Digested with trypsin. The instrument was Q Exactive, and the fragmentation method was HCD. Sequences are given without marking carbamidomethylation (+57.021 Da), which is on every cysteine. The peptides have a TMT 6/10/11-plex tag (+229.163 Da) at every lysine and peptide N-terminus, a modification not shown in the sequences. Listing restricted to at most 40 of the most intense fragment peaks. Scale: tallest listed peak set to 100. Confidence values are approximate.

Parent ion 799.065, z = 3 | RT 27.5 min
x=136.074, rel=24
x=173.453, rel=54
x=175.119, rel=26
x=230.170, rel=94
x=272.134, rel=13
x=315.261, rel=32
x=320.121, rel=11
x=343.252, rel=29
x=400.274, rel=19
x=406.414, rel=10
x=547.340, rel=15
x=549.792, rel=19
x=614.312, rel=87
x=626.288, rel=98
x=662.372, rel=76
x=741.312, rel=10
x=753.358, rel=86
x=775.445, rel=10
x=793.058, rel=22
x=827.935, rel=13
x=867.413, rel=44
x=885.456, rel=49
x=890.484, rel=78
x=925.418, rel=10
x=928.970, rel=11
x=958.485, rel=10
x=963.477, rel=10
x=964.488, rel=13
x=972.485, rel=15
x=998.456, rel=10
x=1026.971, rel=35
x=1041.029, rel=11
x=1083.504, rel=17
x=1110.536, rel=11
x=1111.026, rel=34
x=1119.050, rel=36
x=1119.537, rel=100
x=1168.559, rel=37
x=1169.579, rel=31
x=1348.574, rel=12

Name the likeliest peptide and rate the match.
IGFDLDYDEKDSSYNR [confident]

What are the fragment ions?
y5 626.29; whole tag 230.17; y8++ 614.31; y10++ 753.36; b6 890.48; b4 662.37; b11++ 885.46; y12++ 867.41; b8 1168.56; y15++ 1026.97; b15++ 1111.03; a1 315.26; b1 343.25; y1 175.12; imm. Y 136.07; precursor-H2O+++ 793.06; y7++ 549.79; b2 400.27; b3 547.34; b13++ 972.49; y2-NH3 272.13; b10++ 827.94; b12++ 928.97; internal GFD 320.12; y6 741.31; b5 775.45; b13-H2O++ 963.48; y14++ 998.46

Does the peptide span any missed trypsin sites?
No cut occurred after K10, so the count is 1.